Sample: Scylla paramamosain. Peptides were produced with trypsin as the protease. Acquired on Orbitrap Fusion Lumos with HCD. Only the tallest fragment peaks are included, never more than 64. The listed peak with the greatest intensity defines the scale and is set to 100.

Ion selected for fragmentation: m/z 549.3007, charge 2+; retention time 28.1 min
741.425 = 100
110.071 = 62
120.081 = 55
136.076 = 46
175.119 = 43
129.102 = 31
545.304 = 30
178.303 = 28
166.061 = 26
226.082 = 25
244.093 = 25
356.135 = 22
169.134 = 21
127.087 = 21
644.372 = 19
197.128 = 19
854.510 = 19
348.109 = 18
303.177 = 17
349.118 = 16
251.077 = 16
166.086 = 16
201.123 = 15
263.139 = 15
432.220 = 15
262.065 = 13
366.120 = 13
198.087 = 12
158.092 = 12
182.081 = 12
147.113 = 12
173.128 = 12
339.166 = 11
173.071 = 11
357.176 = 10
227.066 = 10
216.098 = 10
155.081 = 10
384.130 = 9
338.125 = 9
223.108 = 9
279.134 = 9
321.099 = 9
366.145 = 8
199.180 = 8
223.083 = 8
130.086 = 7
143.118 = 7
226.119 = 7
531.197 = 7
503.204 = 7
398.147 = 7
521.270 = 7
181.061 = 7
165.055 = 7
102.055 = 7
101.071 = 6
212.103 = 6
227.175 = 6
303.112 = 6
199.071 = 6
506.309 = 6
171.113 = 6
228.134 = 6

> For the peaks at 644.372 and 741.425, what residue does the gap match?
The step is 97.053; proline (P) has residue mass 97.053 and matches it.

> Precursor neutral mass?
Neutral mass = 2 × (m/z − 1.00728) = 1096.587 Da.

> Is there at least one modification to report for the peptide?
No.

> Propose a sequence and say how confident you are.
  QDLPVIEGAR | secure, 99%

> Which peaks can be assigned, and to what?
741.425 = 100 [y7]
110.071 = 62 [?]
120.081 = 55 [?]
136.076 = 46 [?]
175.119 = 43 [y1]
129.102 = 31 [?]
545.304 = 30 [y5]
178.303 = 28 [?]
166.061 = 26 [?]
226.082 = 25 [b2-H2O]
244.093 = 25 [b2]
356.135 = 22 [?]
169.134 = 21 [?]
127.087 = 21 [?]
644.372 = 19 [y6]
197.128 = 19 [?]
854.510 = 19 [y8]
348.109 = 18 [?]
303.177 = 17 [y3]
349.118 = 16 [?]
251.077 = 16 [?]
166.086 = 16 [?]
201.123 = 15 [?]
263.139 = 15 [?]
432.220 = 15 [y4]
262.065 = 13 [?]
366.120 = 13 [?]
198.087 = 12 [?]
158.092 = 12 [y1-NH3]
182.081 = 12 [?]
147.113 = 12 [?]
173.128 = 12 [?]
339.166 = 11 [b3-H2O]
173.071 = 11 [?]
357.176 = 10 [b3]
227.066 = 10 [b2-NH3]
216.098 = 10 [a2]
155.081 = 10 [?]
384.130 = 9 [?]
338.125 = 9 [?]
223.108 = 9 [?]
279.134 = 9 [?]
321.099 = 9 [?]
366.145 = 8 [?]
199.180 = 8 [?]
223.083 = 8 [?]
130.086 = 7 [?]
143.118 = 7 [?]
226.119 = 7 [?]
531.197 = 7 [?]
503.204 = 7 [?]
398.147 = 7 [?]
521.270 = 7 [?]
181.061 = 7 [?]
165.055 = 7 [?]
102.055 = 7 [immonium E]
101.071 = 6 [a1]
212.103 = 6 [?]
227.175 = 6 [?]
303.112 = 6 [?]
199.071 = 6 [?]
506.309 = 6 [?]
171.113 = 6 [?]
228.134 = 6 [?]

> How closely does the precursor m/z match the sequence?
The computed m/z is 549.3011; the error is therefore -0.8 ppm.

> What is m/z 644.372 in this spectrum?
The ion observed at m/z 644.372 is y6. It represents the last 6 residues (VIEGAR), charge 1+.

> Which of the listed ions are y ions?
y1, y3, y4, y5, y6, y7 and y8.